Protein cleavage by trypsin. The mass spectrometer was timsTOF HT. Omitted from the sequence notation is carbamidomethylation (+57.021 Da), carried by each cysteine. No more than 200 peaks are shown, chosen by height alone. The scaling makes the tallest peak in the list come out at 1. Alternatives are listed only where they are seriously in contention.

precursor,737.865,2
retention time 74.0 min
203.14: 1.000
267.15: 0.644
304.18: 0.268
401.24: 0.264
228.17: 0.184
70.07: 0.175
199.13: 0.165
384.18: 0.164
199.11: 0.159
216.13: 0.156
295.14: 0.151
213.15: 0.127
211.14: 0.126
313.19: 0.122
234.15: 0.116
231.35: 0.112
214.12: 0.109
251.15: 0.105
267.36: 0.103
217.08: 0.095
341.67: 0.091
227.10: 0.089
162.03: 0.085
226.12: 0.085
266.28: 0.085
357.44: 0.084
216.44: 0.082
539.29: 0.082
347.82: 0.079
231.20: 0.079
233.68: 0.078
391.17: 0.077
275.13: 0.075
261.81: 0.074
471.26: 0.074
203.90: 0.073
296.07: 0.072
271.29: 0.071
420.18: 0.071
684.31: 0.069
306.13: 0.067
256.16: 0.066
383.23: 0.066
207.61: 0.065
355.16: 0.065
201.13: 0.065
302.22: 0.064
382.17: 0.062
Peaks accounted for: 203.14 y2, 267.15 a2, 304.18 y3, 401.24 y4, 70.07 immonium P, 199.11 internal PT, 295.14 b2, 382.17 b3
Ranking:
  FFSSFGNLSSPTAI 0.75